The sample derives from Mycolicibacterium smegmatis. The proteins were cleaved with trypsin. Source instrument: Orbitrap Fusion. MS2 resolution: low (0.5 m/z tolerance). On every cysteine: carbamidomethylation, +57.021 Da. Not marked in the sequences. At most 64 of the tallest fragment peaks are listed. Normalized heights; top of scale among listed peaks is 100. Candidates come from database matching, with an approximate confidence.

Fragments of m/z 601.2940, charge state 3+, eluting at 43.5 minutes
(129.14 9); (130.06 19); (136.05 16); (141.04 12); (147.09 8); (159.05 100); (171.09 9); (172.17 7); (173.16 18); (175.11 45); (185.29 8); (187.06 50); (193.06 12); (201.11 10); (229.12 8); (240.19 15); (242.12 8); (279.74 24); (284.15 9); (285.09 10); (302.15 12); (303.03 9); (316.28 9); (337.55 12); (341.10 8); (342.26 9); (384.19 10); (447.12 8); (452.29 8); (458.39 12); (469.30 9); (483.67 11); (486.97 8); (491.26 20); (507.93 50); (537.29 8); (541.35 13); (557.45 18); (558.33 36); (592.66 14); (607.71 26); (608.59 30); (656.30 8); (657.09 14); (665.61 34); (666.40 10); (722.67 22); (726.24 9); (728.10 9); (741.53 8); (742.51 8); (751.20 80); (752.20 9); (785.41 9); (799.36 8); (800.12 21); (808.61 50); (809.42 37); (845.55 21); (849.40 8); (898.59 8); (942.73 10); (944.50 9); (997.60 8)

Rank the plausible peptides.
DADGNDTVVLEDGGIRR
Posterior probability: 0.99

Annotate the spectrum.
175.11 → y1
558.33 → y5
279.74 → y5^2
458.39 → y8^2
507.93 → y9^2
557.45 → y10^2
607.71 → y11^2
665.61 → y12^2
722.67 → y13^2
751.20 → y14^2
808.61 → y15^2
187.06 → b2
302.15 → b3
541.35 → y5-NH3
785.41 → y7-NH3
284.15 → b3-H2O
341.10 → b4-H2O
159.05 → a2

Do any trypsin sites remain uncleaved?
1, namely after R16.

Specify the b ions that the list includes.
b2 and b3.

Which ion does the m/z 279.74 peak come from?
m/z 279.74, ion y5^2, the last 5 residues (GGIRR), charge 2+.

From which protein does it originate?
Acyl-CoA dehydrogenase (MSMEG_5199, A0R2Q7), residues 198 to 214.